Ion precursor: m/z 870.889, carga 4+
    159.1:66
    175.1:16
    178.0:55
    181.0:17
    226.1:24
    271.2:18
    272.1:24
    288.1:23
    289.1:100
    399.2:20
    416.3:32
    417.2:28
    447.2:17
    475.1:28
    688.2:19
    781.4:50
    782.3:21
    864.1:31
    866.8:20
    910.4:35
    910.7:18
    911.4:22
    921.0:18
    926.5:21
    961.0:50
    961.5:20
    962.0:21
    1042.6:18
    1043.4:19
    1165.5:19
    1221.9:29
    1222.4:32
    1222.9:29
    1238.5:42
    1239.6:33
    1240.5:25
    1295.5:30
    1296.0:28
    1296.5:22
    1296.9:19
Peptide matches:
1) C[+57.0215]QWTEWFDEDYPKSEQLGGDVESYDKIR (near certain)
Modified residues: carbamidomethylation on C1
Elemental formula: C154H218N38O53S
Theoretical neutral mass: 3479.5252 Da
Intensity explained: 59%
Neutral mass: 3479.527 Da
Order not shown by the fragments: C1-Q2, T4-W6, D8-D10, P12-L17, G18-V21, S23-D25
Matched peaks:
| m/z | ion |
|---|---|
| 159.1 | W immonium |
| 175.1 | y1 |
| 272.1 | b2-NH3 |
| 288.1 | y2 |
| 289.1 | b2 |
| 399.2 | y3-NH3 |
| 416.3 | y3 |
| 447.2 | a3 |
| 475.1 | b3 |
| 688.2 | b5-NH3 |
| 781.4 | y6 |
| 782.3 | y6 iso1 |
| 864.1 | y22+++ |
| 910.4 | y7 |
| 961.0 | y17++ |
| 1042.6 | y18++ |
| 1222.4 | y21++ |
| 1238.5 | y11 |
| 1239.6 | y11 iso1 |
| 1295.5 | y22++ |

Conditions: The sample analysed here came from Homo sapiens. Conditions of this sample: material: cervical cytology cells (ThinPrep liquid-based sample); method: Orbitrap Fusion Lumos, DDA. The protease here was trypsin. Fragment tolerance: 0.5 m/z.